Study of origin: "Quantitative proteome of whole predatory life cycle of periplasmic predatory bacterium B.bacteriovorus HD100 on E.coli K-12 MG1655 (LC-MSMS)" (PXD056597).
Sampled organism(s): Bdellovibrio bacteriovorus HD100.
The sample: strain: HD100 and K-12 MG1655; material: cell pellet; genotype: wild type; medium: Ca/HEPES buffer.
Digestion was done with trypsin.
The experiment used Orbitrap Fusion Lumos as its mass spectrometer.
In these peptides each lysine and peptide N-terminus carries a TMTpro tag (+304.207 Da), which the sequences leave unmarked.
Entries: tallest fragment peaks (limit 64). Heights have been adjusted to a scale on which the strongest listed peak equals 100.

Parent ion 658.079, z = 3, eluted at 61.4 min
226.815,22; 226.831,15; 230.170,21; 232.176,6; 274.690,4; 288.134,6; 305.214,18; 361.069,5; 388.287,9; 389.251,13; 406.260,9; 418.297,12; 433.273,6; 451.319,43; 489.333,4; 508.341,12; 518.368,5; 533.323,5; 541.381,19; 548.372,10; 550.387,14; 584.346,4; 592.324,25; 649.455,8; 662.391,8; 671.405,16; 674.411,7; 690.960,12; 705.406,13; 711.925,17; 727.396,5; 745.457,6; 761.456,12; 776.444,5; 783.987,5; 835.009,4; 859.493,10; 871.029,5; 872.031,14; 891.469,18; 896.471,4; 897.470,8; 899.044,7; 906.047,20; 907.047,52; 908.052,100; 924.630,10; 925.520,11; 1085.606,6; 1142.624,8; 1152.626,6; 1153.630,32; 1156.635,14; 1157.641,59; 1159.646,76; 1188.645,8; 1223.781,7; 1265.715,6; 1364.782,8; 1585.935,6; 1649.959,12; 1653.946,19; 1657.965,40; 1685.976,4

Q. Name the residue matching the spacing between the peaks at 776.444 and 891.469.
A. That is a gap of 115.025, so it matches aspartate (D) (residue mass 115.027).

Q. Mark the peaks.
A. 451.319: y(1), 550.387: y(2), 649.455: y(3), 541.381: y(4)^2, 690.960: y(7)^2, 783.987: y(9)^2, 406.260: b(1), 592.324: b(3), 705.406: b(4), 776.444: b(5), 891.469: b(6), 662.391: b(7)^2, 711.925: b(8)^2, 761.456: b(9)^2, 305.214: intact tag

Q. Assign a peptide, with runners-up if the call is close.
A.
1) TADLADKVVK, 99%

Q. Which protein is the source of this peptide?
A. DUF3972 domain-containing protein (Bd3881, Q6MGP3), residues 90 to 99.

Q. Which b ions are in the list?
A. b1, b3, b4, b5, b6, b7, b8 and b9.

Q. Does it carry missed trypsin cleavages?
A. Total missed: 1 (after K7).